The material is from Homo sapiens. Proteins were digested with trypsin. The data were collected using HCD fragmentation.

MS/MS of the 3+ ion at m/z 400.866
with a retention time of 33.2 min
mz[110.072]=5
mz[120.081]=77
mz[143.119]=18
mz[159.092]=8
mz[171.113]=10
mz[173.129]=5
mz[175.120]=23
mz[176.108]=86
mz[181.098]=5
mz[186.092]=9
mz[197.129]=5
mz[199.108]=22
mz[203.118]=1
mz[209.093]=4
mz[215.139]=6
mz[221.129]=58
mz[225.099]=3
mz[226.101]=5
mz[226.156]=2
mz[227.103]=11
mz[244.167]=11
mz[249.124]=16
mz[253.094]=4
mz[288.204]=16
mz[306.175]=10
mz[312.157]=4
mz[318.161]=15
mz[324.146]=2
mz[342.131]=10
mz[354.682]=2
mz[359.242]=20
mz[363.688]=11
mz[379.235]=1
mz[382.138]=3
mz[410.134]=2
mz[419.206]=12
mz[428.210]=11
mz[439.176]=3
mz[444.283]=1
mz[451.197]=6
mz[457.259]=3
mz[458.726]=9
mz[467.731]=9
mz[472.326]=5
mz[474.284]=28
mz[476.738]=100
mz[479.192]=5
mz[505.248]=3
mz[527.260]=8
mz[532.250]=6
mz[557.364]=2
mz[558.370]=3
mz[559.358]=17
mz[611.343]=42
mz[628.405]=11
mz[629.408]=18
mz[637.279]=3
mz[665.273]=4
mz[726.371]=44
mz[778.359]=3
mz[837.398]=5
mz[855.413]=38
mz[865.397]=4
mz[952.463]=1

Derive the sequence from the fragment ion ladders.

The 3+ precursor at m/z 400.866 corresponds to a neutral mass of 1199.576 Da.

y ladder (C-terminus first), start = water + proton (19.018):
y1 175.120: +156.102 = R
y2 288.204: +113.084 = L/I
y3 474.284: +186.080 = W
y4 611.343: +137.059 = H
y5 726.371: +115.028 = D
y6 855.413: +129.042 = E
y7 952.463: +97.050 = P
What remains between the final y ion and the whole peptide (MH+)? 248.12 = a gap that fits F + T (order open)

Combined: [248.12 Da]PEDHWLR. These steps give only the mass of each gap. L stands for leucine or isoleucine, which have the same mass.

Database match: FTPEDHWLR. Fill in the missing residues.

248.12 = FT (calculated 248.116)
Peptide mass: 1199.572 Da (calculated).

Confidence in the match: very high, 99%
Peak annotations: 175.120: y1, 288.204: y2, 474.284: y3, 611.343: y4, 306.175: y4 2+, 726.371: y5, 363.688: y5 2+, 855.413: y6, 428.210: y6 2+, 952.463: y7, 476.738: y7 2+, 318.161: y7 3+, 527.260: y8 2+, 249.124: b2, 457.259: y3-NH3, 354.682: y5-H2O 2+, 837.398: y6-H2O, 419.206: y6-H2O 2+, 467.731: y7-H2O 2+, 221.129: a2, 171.113: internal TP-CO, 181.098: internal TP-H2O, 199.108: internal TP, 209.093: internal PE-H2O, 225.099: internal DH-CO, 227.103: internal PE, 253.094: internal DH, 324.146: internal HW, 342.131: internal PED, 382.138: internal EDH, 439.176: internal DHW, 479.192: internal PEDH, 665.273: internal PEDHW, 778.359: internal PEDHWL, 110.072: immonium H, 120.081: immonium F, 159.092: immonium W